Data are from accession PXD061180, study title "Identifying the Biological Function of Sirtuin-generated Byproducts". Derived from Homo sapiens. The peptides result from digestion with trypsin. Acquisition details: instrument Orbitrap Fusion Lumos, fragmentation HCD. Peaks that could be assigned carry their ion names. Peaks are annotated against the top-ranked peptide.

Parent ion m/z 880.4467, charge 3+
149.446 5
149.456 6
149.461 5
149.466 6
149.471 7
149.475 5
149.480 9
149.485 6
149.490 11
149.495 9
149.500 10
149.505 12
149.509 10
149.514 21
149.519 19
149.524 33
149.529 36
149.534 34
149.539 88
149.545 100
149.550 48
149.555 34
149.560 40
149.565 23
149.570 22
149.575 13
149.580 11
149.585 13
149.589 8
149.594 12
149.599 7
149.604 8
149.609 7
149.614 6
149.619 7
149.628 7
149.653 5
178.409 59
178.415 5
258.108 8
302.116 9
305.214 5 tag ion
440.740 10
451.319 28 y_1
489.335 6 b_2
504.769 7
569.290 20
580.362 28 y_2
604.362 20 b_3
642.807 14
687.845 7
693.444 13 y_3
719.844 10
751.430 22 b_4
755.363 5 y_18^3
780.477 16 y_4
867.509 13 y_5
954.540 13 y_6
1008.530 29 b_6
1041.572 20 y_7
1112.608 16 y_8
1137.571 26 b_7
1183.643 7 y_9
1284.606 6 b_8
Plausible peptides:
- (tmtpro)-ALDFEQEM(ox)ATAASSSSLEK(tmtpro) [almost certain]
Elemental formula: C100[13C]14H185N23[15N]4O41S; Precursor mass error: -4.2 ppm; Bond coverage: 16 of 18; Termini: one end was not made by the enzyme